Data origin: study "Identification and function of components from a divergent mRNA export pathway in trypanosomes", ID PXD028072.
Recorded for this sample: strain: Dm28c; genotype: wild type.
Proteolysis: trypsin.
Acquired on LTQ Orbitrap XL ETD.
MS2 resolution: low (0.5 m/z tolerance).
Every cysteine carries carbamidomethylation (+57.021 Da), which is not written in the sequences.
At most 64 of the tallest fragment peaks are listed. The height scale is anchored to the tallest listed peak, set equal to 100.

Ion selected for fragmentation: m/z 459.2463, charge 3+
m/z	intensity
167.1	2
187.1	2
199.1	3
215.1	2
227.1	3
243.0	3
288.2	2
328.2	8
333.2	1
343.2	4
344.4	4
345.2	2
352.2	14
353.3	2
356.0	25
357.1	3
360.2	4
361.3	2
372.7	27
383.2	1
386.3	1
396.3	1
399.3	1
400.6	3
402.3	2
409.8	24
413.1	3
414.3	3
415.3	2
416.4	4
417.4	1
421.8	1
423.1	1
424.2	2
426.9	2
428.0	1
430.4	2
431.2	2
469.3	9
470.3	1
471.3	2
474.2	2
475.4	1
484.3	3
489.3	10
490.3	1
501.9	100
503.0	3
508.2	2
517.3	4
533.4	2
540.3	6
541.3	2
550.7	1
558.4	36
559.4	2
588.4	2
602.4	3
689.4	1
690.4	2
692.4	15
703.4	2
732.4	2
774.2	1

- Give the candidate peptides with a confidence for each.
  EMILADTLEGRK (very strong)

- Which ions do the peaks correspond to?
  501.9 [y9 2+], 558.4 [y10 2+ or b5], 372.7 [y10 3+], 356.0 [b3-H2O], 409.8 [y7 2+], 352.2 [y6 2+], 489.3 [y4], 469.3 [b4-H2O], 328.2 [b6-H2O 2+], 540.3 [b5-H2O], 360.2 [y3], 602.4 [y5], 243.0 [b2-H2O], 357.1 [b3-H2O isotope], 541.3 [b5-H2O isotope], 490.3 [y4 isotope], 470.3 [b4-H2O isotope]

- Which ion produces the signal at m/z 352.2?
  At m/z 352.2: y6 2+, corresponding to the last 6 residues (TLEGRK), charge 2+.

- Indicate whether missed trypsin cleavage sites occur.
  1 skipped, after R11.

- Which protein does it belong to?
  pyruvate, phosphate dikinase (TCDM_00696, V5BBD4), residues 603 to 614.

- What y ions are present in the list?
  y3, y4, y5, y6, y7, y9 and y10.